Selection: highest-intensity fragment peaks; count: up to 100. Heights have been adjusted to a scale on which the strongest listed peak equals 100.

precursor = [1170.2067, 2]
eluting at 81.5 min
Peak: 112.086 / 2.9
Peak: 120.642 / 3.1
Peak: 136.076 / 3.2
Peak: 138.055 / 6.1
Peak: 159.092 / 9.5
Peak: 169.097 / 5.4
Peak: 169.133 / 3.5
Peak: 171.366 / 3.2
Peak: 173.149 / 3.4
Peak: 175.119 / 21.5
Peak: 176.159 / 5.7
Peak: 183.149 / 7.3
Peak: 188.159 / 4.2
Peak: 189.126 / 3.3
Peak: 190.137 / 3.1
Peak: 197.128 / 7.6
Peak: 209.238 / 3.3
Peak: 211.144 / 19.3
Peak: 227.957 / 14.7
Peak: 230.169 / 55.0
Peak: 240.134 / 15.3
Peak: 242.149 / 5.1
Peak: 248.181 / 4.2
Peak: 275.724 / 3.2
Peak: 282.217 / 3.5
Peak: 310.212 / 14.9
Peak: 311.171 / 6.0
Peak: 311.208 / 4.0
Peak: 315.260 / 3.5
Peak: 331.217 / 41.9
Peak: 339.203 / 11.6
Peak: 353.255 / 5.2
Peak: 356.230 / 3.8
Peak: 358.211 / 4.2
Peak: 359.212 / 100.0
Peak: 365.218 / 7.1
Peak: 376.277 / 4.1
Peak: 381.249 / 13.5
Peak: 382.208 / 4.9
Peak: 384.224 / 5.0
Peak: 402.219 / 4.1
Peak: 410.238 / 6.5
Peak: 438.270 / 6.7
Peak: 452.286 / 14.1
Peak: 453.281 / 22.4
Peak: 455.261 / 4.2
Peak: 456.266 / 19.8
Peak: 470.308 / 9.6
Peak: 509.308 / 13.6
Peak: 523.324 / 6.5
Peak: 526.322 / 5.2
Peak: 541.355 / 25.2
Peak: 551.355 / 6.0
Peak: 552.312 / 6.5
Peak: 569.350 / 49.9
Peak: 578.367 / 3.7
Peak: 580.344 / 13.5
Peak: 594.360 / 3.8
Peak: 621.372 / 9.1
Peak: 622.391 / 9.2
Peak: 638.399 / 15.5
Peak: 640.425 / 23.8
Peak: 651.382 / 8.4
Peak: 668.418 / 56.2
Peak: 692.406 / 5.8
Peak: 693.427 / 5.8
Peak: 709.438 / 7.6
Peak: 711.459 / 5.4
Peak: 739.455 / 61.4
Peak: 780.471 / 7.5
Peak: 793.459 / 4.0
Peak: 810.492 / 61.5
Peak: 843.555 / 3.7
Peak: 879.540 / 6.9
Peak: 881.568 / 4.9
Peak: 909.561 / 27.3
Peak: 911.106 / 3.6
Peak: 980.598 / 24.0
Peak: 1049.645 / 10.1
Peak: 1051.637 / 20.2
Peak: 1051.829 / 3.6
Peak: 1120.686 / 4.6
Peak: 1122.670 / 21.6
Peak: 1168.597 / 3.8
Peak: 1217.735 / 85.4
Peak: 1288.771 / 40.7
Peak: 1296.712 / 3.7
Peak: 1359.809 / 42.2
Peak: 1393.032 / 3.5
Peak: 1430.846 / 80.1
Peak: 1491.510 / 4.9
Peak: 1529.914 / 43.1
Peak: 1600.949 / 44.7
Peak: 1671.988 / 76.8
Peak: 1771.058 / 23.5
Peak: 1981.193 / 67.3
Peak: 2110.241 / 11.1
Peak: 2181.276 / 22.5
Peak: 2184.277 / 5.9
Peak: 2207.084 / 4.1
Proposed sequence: [TMT6plex]-EPLVAAVAAAPAAVVAAPAPVVR
Match probability: 99%
Calculated mass: 2338.3939 Da
Error: +2.1 ppm
Intensity explained: 83%
Bonds covered: 18 of 22
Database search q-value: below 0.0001
Protein match: RE04513p (Ccp84Ag, Q8MRD2)
Residues: 116-138
Taxon: Drosophila melanogaster
Neutral mass: 2338.399 Da
Order taken from the database: A13-V14, P18-A19, P20-V22
Peaks accounted for:
mz,ion
112.086,imm(R-NH3)
169.097,int. AP
169.133,int. PV-CO
175.119,y1
183.149,int. PL-CO
197.128,int. PV
211.144,int. PL
230.169,cleaved tag
240.134,int. AAP
242.149,int. VAA
310.212,int. PLV
311.171,int. AAAP
331.217,a1
339.203,int. PAAV
356.230,y3-NH3
359.212,b1
365.218,int. PAPV
381.249,int. PLVA
438.270,int. PAAVV
452.286,int. PLVAA
453.281,y4-NH3
456.266,b2
470.308,y4
509.308,int. PAAVVA
551.355,int. PLVAAV
569.350,b3
621.372,y6-NH3
638.399,y6
640.425,a4
668.418,b4
692.406,y7-NH3
709.438,y7
711.459,a5
739.455,b5
780.471,y8
810.492,b6
879.540,y9
881.568,a7
909.561,b7
980.598,b8
1049.645,y11
1051.637,b9
1120.686,y12
1122.670,b10
1217.735,y13
1288.771,y14
1359.809,y15
1430.846,y16
1529.914,y17
1600.949,y18
1671.988,y19
1771.058,y20
1981.193,y22

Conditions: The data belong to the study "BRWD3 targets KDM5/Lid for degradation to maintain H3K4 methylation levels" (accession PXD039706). Origin (species): Drosophila melanogaster. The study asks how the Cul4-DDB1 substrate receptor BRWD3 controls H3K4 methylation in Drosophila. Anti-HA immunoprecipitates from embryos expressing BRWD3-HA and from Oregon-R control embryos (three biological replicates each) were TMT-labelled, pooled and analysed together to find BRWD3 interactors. Sample conditions: material: embryos; time: 18-24 h after egg laying; extract: anti-HA immunoprecipitation; mixed conditions: BRWD3-HA IP and Oregon-R control IP, 3 replicates each. The protease used was trypsin. Measured on Orbitrap Fusion (HCD).